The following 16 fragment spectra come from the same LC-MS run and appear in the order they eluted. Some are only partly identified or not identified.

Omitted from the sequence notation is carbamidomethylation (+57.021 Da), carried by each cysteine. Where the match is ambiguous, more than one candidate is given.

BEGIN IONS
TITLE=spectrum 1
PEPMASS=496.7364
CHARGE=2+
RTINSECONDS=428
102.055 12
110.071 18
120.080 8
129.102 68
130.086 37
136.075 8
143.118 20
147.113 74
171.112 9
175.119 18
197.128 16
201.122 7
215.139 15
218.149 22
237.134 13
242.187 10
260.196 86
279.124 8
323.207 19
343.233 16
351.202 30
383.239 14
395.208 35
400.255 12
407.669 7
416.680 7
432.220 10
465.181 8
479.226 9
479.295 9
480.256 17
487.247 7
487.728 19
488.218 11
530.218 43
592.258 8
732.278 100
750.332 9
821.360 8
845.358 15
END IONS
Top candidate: none found

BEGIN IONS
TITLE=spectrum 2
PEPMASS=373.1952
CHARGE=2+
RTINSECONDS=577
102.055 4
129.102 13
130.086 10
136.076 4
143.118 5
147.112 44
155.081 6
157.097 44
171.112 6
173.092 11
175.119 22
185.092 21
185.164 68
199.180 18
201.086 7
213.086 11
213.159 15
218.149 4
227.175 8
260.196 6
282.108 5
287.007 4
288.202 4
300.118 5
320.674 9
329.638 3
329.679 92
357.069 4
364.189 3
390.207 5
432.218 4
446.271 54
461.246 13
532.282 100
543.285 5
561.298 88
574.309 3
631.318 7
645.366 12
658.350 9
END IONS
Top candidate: unidentified

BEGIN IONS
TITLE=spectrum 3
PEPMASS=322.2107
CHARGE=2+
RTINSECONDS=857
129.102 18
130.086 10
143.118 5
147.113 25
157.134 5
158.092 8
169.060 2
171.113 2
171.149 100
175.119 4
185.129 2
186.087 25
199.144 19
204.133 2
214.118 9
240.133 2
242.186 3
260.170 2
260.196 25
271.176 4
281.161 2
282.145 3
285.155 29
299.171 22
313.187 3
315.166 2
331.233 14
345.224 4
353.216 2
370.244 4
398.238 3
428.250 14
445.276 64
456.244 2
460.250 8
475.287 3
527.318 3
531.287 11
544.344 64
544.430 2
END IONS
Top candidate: no confident match

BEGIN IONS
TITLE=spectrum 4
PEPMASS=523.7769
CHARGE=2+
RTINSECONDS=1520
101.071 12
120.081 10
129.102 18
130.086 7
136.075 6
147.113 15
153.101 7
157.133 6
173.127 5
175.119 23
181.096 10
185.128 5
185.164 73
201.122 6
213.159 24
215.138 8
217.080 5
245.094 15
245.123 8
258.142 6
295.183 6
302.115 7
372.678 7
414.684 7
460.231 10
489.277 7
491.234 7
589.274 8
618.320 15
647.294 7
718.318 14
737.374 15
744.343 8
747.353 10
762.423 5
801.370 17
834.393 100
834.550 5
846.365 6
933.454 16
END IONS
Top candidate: IVSEESVQR
Estimated confidence: 98%
PTMs: none; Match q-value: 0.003
What each peak is:
immonium Q: 101.071
y1: 175.119
a2: 185.164
b2: 213.159
int(SE): 217.080
y4: 489.277
y5: 618.320
y6: 747.353
y7: 834.393
y8: 933.454

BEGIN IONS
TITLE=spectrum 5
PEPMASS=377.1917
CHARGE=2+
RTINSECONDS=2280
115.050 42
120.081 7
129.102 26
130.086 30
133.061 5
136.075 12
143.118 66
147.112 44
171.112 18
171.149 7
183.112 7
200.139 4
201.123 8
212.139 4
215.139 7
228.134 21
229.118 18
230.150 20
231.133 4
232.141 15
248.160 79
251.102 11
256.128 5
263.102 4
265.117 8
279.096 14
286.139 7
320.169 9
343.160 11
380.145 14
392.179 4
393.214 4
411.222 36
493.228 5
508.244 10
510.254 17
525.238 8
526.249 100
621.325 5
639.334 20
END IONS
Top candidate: GGYDLTK
Estimated confidence: 50%
What each peak is:
b2: 115.050
y1-18: 129.102
y1-17: 130.086
immonium Y: 136.075
y1: 147.112
y2-18: 230.150
y2-17: 231.133
y2: 248.160
y5^2: 320.169
int(YDL): 392.179
int(YDLT): 493.228
y5-18: 621.325
y5: 639.334

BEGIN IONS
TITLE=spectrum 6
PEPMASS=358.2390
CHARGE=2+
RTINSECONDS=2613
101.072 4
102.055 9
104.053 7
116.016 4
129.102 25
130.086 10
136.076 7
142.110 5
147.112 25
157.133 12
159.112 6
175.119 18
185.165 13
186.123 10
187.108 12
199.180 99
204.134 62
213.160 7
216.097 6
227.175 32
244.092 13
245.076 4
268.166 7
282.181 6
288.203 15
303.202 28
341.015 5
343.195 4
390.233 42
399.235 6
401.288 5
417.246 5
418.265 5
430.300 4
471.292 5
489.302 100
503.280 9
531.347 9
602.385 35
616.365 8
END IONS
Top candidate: LLVSVGK
Estimated confidence: 98%
PTMs: none; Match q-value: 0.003
What each peak is:
y1-18: 129.102
y1-17: 130.086
y1: 147.112
int(LV-28): 185.165
y2-18: 186.123
y2-17: 187.108
a2: 199.180
y2: 204.134
int(LV): 213.160
b2: 227.175
y3: 303.202
int(VSVG): 343.195
y4: 390.233
y5-18: 471.292
y5: 489.302
y6: 602.385

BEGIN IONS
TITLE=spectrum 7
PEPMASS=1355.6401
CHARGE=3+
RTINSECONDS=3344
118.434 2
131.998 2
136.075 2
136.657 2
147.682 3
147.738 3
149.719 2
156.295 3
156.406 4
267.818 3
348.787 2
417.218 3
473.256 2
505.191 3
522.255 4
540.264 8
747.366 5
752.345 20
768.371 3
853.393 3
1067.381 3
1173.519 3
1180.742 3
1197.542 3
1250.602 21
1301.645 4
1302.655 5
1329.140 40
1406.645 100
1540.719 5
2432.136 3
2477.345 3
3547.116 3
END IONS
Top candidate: no confident match

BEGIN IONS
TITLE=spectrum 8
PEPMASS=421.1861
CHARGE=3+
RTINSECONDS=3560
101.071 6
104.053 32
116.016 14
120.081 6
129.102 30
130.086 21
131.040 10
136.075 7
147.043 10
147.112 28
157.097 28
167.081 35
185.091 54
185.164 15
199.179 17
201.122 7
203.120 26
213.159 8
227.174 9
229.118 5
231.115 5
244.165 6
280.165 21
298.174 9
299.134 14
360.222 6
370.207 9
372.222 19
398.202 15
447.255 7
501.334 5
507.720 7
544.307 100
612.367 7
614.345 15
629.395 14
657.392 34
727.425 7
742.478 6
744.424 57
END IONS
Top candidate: no confident match

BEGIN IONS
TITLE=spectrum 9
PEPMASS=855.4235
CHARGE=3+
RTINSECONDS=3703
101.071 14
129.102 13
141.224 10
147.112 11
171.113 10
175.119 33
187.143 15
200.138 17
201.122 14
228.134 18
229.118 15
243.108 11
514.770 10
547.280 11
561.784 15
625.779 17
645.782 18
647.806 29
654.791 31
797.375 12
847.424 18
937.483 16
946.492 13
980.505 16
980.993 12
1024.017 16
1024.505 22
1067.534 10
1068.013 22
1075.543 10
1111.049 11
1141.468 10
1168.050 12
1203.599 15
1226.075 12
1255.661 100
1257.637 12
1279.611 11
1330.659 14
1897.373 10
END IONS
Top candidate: no peptide assigned

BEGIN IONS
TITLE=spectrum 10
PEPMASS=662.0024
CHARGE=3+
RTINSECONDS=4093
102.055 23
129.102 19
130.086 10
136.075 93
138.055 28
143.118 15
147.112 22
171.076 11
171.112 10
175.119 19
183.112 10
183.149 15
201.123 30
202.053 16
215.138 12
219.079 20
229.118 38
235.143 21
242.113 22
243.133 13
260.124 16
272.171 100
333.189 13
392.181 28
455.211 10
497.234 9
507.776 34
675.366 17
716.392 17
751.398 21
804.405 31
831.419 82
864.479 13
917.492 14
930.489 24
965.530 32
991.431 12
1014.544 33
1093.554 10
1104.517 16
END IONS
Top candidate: no confident match

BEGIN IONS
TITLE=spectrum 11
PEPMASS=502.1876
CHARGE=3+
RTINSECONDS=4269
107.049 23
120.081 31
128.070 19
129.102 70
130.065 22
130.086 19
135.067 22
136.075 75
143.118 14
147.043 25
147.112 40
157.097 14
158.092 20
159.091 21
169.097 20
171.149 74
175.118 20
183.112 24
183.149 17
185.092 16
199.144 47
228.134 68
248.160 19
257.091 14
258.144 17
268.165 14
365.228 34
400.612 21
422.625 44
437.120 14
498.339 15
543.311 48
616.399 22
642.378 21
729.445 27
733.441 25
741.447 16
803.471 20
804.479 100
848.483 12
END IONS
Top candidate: no reliable match

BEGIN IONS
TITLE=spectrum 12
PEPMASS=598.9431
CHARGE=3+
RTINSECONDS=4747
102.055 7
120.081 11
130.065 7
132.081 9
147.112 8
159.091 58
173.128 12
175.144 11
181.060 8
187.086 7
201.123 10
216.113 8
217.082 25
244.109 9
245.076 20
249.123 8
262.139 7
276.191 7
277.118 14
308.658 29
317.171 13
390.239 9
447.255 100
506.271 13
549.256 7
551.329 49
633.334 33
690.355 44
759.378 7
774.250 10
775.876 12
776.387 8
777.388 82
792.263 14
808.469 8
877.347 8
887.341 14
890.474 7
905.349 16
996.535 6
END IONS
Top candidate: DEAGDSFHVAYEIVDK
Estimated confidence: 40%
What each peak is:
immonium E: 102.055
immonium F: 120.081
y1: 147.112
a2: 217.082
b2: 245.076
y2: 262.139
y14^2: 775.876

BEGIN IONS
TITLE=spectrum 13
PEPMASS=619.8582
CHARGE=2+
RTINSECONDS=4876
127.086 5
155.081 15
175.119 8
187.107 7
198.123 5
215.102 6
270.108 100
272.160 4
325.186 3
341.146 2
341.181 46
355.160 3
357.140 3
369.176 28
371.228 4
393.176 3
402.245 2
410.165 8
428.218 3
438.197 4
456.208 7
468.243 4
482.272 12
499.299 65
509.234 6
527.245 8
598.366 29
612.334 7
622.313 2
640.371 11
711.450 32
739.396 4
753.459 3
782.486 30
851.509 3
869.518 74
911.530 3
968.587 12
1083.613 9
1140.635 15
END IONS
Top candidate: DVLSAIPPGLTR
Estimated confidence: 65%
What each peak is:
y1: 175.119
a2: 187.107
b2: 215.102
b5-18: 468.243
y6: 640.371
y7: 753.459
y9: 911.530

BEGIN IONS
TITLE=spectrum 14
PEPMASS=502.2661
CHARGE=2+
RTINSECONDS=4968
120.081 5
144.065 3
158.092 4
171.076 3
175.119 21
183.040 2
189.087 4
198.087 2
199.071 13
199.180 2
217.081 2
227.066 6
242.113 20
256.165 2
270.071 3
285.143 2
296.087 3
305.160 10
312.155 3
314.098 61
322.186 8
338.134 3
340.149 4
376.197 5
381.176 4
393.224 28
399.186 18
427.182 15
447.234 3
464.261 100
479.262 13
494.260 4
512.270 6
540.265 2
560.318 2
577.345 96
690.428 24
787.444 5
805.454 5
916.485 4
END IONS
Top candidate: unknown

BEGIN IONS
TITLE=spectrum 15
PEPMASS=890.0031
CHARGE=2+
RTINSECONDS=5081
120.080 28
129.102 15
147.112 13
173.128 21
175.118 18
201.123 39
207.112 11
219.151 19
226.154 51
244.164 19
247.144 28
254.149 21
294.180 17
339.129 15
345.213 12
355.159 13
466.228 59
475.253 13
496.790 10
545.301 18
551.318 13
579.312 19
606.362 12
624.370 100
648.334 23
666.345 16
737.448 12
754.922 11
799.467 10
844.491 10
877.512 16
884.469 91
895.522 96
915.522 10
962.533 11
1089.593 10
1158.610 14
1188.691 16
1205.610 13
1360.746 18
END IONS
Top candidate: ASLPKPTSLPPVGDISLS
Estimated confidence: 60%
What each peak is:
y2-18: 201.123
a3: 244.164
b3-18: 254.149
int(PPV): 294.180
int(PPVGD): 466.228
b10^2: 496.790
int(PPVGDI): 579.312
int(PKPTSL): 624.370
b9-18: 877.512
y9: 884.469
b9: 895.522
b12: 1188.691
b14: 1360.746

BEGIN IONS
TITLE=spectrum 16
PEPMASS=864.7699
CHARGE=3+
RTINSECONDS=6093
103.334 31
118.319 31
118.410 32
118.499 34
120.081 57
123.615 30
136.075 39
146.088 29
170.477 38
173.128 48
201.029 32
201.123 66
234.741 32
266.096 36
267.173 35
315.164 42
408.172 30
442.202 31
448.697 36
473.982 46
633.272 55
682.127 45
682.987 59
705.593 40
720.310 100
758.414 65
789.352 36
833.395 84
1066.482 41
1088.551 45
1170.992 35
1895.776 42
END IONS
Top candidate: unassigned

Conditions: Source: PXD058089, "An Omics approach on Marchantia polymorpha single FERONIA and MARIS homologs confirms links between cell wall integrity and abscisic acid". The sample derives from Marchantia polymorpha. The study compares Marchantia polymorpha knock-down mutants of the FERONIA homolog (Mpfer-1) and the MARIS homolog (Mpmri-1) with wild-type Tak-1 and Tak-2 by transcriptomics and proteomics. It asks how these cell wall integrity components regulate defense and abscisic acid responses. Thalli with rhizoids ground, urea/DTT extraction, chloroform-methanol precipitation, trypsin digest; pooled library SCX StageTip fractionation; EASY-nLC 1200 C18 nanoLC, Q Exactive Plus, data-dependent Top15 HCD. Conditions of this sample: run type: fraction series; material: thallus with rhizoids; pooled conditions: Tak-1, Tak-2, Mpfer-1, Mpmri-1; extract: strong cation exchange fractionation; fraction: SCX fraction 5. Proteolysis was carried out with trypsin. Data were collected with HCD fragmentation on Q Exactive Plus.